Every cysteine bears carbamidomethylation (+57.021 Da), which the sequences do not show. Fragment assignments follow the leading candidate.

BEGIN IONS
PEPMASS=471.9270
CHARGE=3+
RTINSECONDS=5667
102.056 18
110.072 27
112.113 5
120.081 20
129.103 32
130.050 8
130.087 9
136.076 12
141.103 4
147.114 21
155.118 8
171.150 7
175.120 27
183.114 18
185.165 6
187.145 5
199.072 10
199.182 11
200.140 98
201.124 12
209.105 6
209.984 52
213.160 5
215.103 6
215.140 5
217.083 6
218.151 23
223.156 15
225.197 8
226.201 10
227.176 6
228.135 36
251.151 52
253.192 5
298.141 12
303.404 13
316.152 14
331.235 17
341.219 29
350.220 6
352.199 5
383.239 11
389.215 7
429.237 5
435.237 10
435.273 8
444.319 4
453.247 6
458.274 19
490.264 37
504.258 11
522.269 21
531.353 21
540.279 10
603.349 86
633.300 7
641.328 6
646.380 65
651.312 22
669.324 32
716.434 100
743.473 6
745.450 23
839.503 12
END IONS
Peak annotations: 102.056 E immonium, 110.072 H immonium, 129.103 y1-H2O, 130.087 y1-NH3, 147.114 y1, 200.140 y2-H2O, 201.124 y2-NH3, 218.151 y2, 223.156 a2, 251.151 b2, 298.141 internal SEV-H2O, 316.152 internal SEV, 331.235 y3, 352.199 b3, 429.237 y8-NH3++, 435.237 b4-H2O, 444.319 y4, 453.247 b4, 522.269 b5-H2O, 531.353 y5, 540.279 b5, 641.328 a6, 646.380 y6, 651.312 b6-H2O, 669.324 b6, 745.450 y7
Peptide: HLTTSEVDSLLAK
How sure: 0.99
Elemental formula: C61H104N16O22; Monoisotopic mass: 1412.7511 Da; Mass error: +5.7 ppm; Matched intensity: 48%; Measured neutral mass: 1412.759 Da; Residues whose order the peaks leave open: H1-L2
Apparently also in the isolation window: NLLLTVDR (2+), giving 175.120 y1, 228.135 b2, 341.219 b3, 389.215 y3, 490.264 y4, 603.349 y5, 716.434 y6

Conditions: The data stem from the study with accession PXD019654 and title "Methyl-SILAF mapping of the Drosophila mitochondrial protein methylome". The material is from Drosophila melanogaster. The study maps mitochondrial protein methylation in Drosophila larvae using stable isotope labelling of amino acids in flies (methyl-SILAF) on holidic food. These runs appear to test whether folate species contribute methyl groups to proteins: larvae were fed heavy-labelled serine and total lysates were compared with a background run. Proteolysis was carried out with trypsin. MS/MS fragmentation: HCD.